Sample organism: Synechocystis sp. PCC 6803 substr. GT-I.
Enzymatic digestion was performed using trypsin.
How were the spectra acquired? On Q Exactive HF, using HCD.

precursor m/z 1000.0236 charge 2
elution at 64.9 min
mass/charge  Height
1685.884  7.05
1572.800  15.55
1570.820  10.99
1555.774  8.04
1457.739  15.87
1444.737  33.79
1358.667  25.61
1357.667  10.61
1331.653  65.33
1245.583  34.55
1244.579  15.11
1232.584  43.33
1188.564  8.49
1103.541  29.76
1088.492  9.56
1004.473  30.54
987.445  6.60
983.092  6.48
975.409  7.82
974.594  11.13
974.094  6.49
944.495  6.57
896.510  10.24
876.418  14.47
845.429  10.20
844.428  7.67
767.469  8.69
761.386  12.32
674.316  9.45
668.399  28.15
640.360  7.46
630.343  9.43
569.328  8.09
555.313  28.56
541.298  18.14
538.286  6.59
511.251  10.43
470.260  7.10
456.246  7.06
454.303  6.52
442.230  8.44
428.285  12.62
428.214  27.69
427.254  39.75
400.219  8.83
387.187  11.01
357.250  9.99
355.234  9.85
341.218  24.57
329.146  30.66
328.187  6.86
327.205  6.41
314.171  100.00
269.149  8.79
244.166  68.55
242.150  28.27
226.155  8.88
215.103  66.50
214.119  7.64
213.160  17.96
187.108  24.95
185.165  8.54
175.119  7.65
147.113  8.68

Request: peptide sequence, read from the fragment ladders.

The precursor has m/z 1000.0236 and charge 2+, which gives a neutral mass of 1998.033 Da.

Stepping through the y ions from the C-terminus, beginning from water plus a proton (19.018):
y1 147.113: +128.095 = K
y2 244.166: +97.053 = P
y3 357.250: +113.084 = L/I
y4 428.285: +71.035 = A
y6 630.343: +202.058 = maybe A + M, or D + S; order not shown
y7 761.386: +131.043 = M
y8 876.418: +115.032 = D
y9 1004.473: +128.055 = Q
y10 1103.541: +99.068 = V
y11 1232.584: +129.043 = E
y12 1331.653: +99.069 = V
y13 1444.737: +113.084 = L/I
y14 1572.800: +128.063 = Q
y15 1685.884: +113.084 = L/I
What is left from the last y ion to MH+: 313.16 = a gap (residues unknown)

b-ion ladder, read starting at the N-terminus, from a single proton (1.007):
b2 215.103: +214.096 = maybe D + V; order not shown
b3 314.171: +99.068 = V
b4 427.254: +113.083 = L/I
b5 555.313: +128.059 = Q
b6 668.399: +113.086 = L/I
b7 767.469: +99.070 = V
b8 896.510: +129.041 = E

That gives <214.096>VLQLVEVQDM<202.058>ALPK; these steps do not settle the rest. Any L could be I.

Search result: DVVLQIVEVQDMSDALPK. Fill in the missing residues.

214.096: DV, 214.095 by calculation
202.058: SD, 202.059 by calculation
The peptide's calculated mass is 1998.034 Da.

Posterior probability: 99%
What each peak is:
147.113  y1
185.165  internal-VL-CO
187.108  a2
213.160  internal-VL
215.103  b2
226.155  y2-H2O
242.150  internal-LQ
244.166  y2
314.171  b3
328.187  internal-VEV
341.218  internal-VLQ
355.234  internal-LQI
357.250  y3
387.187  internal-SDAL
427.254  b4
428.285  y4
454.303  internal-VLQI
456.246  internal-VEVQ
470.260  internal-QIVE
538.286  b5-NH3
555.313  b5
630.343  y6
668.399  b6
761.386  y7
767.469  b7
876.418  y8
896.510  b8
987.445  y9-NH3
1004.473  y9
1103.541  y10
1232.584  y11
1331.653  y12
1444.737  y13
1555.774  y14-NH3
1572.800  y14
1685.884  y15
Further peaks fit a co-eluting peptide: DVNVLVLGEDVGLYGGSYK [z=2] - b3 329.146, b4 428.214, y5 511.251, b5 541.298, y6 674.316, y12 1244.579, y13 1357.667